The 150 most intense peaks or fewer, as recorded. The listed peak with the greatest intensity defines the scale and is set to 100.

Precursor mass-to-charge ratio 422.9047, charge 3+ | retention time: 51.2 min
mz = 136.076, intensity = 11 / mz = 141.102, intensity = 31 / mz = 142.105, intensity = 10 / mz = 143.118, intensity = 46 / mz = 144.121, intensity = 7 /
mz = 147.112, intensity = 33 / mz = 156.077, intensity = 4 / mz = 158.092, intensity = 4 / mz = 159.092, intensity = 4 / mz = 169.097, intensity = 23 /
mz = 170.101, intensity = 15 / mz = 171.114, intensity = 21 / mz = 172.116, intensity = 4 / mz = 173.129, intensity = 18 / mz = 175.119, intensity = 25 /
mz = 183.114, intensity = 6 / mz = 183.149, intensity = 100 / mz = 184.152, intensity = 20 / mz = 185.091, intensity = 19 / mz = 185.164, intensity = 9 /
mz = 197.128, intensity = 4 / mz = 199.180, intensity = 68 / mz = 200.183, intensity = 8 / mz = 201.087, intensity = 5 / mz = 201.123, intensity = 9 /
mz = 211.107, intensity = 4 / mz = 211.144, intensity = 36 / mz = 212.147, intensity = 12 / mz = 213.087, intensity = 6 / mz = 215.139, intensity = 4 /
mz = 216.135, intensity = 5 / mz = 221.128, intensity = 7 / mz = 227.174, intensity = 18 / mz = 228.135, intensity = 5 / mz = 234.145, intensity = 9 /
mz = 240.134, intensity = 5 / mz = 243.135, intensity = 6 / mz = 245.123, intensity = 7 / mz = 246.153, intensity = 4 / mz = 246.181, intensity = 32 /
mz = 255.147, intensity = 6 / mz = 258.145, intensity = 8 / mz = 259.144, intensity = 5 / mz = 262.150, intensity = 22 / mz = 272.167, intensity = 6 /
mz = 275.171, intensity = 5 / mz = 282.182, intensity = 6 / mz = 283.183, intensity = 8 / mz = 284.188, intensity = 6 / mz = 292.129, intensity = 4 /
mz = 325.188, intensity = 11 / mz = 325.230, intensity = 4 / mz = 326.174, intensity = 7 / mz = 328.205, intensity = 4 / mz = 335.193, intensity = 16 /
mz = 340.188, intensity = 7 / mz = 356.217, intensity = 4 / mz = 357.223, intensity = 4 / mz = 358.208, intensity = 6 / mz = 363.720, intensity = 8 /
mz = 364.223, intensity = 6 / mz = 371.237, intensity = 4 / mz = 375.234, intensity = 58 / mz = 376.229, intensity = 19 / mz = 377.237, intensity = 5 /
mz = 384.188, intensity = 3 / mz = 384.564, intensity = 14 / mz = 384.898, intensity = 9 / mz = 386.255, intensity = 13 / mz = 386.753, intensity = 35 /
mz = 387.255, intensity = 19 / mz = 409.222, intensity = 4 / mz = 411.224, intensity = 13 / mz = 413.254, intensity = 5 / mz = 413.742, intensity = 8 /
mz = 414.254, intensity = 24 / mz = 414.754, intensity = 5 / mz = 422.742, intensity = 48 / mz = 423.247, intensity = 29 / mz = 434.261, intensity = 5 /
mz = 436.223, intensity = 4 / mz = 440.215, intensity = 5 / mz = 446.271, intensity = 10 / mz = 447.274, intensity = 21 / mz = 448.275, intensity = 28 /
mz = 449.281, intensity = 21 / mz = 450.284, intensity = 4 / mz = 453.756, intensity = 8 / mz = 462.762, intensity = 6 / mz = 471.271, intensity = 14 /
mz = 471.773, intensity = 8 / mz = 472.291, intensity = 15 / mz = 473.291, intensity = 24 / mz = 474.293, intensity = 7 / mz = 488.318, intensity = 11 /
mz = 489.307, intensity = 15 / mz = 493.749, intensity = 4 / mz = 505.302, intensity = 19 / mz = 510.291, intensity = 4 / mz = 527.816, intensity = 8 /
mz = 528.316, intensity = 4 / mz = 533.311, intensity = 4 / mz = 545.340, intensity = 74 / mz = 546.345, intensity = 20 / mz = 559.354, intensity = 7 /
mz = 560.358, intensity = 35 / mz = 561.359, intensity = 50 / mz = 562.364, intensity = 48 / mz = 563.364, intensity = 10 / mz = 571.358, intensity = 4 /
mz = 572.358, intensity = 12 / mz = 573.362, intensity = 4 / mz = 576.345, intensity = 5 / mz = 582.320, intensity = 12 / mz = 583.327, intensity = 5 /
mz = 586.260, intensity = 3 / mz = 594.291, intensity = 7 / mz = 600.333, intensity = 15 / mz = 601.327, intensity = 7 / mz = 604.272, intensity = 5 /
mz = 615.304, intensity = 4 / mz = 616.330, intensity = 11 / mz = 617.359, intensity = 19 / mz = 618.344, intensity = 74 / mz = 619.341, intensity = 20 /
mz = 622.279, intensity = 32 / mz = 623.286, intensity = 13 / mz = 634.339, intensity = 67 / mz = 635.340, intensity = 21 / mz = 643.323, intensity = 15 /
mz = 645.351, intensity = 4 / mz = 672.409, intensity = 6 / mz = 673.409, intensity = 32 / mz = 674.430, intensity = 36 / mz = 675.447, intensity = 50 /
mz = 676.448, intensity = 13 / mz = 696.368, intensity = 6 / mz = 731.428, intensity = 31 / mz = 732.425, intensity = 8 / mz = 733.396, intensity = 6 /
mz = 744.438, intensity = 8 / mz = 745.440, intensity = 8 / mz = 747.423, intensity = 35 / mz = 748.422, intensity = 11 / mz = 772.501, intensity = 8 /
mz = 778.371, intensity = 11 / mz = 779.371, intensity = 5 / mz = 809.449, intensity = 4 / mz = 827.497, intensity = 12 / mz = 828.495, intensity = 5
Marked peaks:
147.112  y1
246.181  y2
617.359  y5
827.497  y7
414.254  y7^2
471.271  y8^2
527.816  y9^2
576.345  y10^2
384.564  y10^3
213.087  b2
326.174  b3
440.215  b4
453.756  b8^2
600.333  y5-NH3
462.762  y8-NH3^2
185.091  a2
384.898  y10^3 M+1
414.754  y7^2 M+1
471.773  y8^2 M+1
528.316  y9^2 M+1
828.495  y7 M+1
What it could be:
#1 DPLNPIKQDVK - 90%
Chemical formula: C56H95N15O18; Calculated monoisotopic mass: 1265.6980 Da; Precursor error: -4.5 ppm; Neutral mass: 1265.692 Da

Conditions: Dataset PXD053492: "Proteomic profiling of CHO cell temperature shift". Organism of origin: Cricetulus griseus. Experimental condition: strain: CHO-K1 (monoclonal antibody producing); material: cells; medium: SFM-II; treatment: temperature shift to 31 °C. The protease here was trypsin. The instrument was Orbitrap Eclipse, and the fragmentation method was HCD.